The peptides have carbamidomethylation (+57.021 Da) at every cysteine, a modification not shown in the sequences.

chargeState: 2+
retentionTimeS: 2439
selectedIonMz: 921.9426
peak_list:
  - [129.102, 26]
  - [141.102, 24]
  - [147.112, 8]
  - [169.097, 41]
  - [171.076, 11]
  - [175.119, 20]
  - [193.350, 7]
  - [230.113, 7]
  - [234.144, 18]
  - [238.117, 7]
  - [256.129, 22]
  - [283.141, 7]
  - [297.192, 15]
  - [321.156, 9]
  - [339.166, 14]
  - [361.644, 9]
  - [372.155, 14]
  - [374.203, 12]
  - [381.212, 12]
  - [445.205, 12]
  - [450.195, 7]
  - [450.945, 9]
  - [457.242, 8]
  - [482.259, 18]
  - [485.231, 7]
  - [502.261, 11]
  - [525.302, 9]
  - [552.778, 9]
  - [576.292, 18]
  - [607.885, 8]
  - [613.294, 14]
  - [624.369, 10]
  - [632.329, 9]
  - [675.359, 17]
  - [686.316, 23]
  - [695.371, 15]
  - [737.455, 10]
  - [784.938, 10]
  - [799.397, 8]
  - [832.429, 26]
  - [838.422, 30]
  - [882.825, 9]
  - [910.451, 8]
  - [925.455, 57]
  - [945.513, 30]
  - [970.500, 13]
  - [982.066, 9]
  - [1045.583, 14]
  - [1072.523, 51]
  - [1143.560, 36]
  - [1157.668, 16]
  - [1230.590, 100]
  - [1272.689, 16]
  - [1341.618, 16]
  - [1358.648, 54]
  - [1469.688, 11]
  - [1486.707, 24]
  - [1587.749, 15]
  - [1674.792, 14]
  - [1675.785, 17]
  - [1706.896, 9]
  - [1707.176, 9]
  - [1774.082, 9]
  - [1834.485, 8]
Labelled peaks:
175.119 → y1 +R
576.292 → y4 +CQL
675.359 → y5 +V
838.422 → y6 +Y
925.455 → y7 +S
1072.523 → y8 +F
1143.560 → y9 +A
1230.590 → y10 +S
1358.648 → y11 +Q
1486.707 → y12 +Q
1587.749 → y13 +T
1674.792 → y14 +S
169.097 → b2 +PA
256.129 → b3 +S
485.231 → b5 +TQ
613.294 → b6 +Q
1341.618 → y11-NH3
1469.688 → y12-NH3
238.117 → b3-H2O
339.166 → b4-H2O
141.102 → a2
457.242 → a5
230.113 → internal TQ
445.205 → internal STQQ
1675.785 → y14 isotope
Best candidate: PASTQQSAFSYVCQLR
ID confidence: confident, 99%
Molecular formula: C79H123N23O26S
Mass error: -1.3 ppm
Share of listed intensity explained: 57%
Backbone bonds with an ion: 12 of 15

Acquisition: The analysed material came from Prevotella intermedia ATCC 25611 = DSM 20706. Conditions of this sample: strain: ATCC 25611. Proteins were digested with trypsin. Note that the instrument was Orbitrap Fusion Lumos.